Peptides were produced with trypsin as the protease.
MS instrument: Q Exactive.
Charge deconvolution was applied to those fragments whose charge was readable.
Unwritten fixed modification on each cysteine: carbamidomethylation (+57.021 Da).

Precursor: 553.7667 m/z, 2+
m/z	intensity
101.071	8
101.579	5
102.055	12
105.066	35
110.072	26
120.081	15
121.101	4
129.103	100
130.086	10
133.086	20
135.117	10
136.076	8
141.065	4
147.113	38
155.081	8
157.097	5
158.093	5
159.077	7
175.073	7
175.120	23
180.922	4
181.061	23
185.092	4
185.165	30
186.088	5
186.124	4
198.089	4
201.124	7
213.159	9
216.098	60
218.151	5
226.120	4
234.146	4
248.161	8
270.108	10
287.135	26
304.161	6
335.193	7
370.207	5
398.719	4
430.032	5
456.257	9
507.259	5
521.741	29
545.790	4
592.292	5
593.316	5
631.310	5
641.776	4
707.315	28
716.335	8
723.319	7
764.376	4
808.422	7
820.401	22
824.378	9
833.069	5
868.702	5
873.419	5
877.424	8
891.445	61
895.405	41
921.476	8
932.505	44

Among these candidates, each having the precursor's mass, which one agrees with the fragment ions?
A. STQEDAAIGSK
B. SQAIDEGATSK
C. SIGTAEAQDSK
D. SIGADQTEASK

SQAIDEGATSK, choice B.

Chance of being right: 0.90
Assigned peaks:
101.071 → imm. Q
102.055 → imm. E
129.103 → y1-H2O
130.086 → y1-NH3
147.113 → y1
198.089 → b2-H2O
216.098 → b2
234.146 → y2
270.108 → b3-NH3
287.135 → b3
335.193 → y3
592.292 → y6
707.315 → y7
820.401 → y8
873.419 → y9-H2O
891.445 → y9